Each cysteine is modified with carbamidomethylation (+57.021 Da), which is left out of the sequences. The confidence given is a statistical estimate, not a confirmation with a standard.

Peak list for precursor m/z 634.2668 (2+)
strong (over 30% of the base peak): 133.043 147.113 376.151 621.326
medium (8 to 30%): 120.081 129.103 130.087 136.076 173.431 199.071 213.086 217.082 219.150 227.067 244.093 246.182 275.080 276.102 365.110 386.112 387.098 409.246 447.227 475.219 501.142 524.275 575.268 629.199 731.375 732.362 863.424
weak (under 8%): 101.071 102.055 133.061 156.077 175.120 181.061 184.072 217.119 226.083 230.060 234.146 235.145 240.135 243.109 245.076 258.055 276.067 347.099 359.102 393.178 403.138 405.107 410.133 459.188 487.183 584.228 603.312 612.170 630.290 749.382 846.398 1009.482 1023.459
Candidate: EDCNQPDYVK, near certain, 99%
Modifications: only the fixed ones
Chemical formula: C52H78N14O21S
Monoisotopic mass: 1266.5187 Da
Precursor mass error: +0.3 ppm
Explained intensity: 71%
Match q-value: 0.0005
Measured neutral mass: 1266.519 Da
Termini: one end was not made by the enzyme
Stretches of unproven order: E1-D2
Assignments: immonium Q = 101.071, a1 = 102.055, y1-18 = 129.103, y1-17 = 130.087, immonium C(cam) = 133.043, immonium Y = 136.076, y1 = 147.113, PD internal = 213.086, a2 = 217.082, b2-18 = 227.067, NQ internal = 243.109, b2 = 245.076, y2 = 246.182, CN internal = 275.080, DC internal = 276.067, PDY internal = 376.151, b3-18 = 387.098, CNQ internal = 403.138, b3 = 405.107, y3 = 409.246, PDYV internal = 475.219, b4-18 = 501.142, y4 = 524.275, y5-18 = 603.312, y5 = 621.326, b5-18 = 629.199, y6-18 = 731.375, y6-17 = 732.362, y6 = 749.382, y7-17 = 846.398, y7 = 863.424, y8 = 1023.459

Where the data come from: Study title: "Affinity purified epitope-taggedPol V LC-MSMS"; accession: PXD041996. The sample is from Arabidopsis thaliana. Sample details: strain: T87 cell line; material: cultured cells; genotype: stably expressing 3xFLAG-10xHis-NRPE1 and GFP; extract: anti-FLAG affinity purified Pol V complex; medium: JPL3 medium. Protein digestion was performed with trypsin. Fragmentation was carried out by HCD, with Q Exactive as the instrument.